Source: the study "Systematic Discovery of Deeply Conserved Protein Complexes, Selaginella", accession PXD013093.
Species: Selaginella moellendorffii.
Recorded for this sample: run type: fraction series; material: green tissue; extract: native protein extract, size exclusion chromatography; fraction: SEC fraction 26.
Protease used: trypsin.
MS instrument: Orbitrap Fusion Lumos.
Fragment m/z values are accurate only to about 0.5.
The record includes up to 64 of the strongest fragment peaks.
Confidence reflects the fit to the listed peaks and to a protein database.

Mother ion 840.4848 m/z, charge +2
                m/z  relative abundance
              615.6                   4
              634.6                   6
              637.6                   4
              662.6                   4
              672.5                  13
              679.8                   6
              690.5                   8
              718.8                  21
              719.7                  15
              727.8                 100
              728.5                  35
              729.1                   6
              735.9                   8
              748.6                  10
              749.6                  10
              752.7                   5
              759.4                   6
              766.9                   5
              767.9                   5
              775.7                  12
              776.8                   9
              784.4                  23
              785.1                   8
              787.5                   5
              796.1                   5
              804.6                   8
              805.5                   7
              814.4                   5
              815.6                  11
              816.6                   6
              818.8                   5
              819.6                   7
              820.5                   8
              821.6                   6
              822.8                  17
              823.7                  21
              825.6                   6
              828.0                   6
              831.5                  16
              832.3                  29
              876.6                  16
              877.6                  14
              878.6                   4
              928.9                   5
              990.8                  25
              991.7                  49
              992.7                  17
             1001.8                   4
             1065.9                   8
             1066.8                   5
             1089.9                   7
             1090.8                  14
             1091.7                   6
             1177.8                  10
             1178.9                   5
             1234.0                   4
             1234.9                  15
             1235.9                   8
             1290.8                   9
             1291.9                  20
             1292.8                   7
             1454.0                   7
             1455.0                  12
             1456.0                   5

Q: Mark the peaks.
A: y14²⁺ at 784.4, b12 at 1291.9, precursor-H2O²⁺ at 831.5, b11 at 1234.9, y8 at 815.6, y10 at 1065.9, b11 isotope at 1235.9, b12 isotope at 1292.8, y8 isotope at 816.6, y10 isotope at 1066.8, b6 at 752.7, b5 at 615.6

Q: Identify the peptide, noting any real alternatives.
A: IPLYQHIANLAGNKK
Reliability: 0.95

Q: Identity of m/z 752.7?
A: m/z 752.7 is due to b6, that is, the first 6 residues (IPLYQH), charge 1+.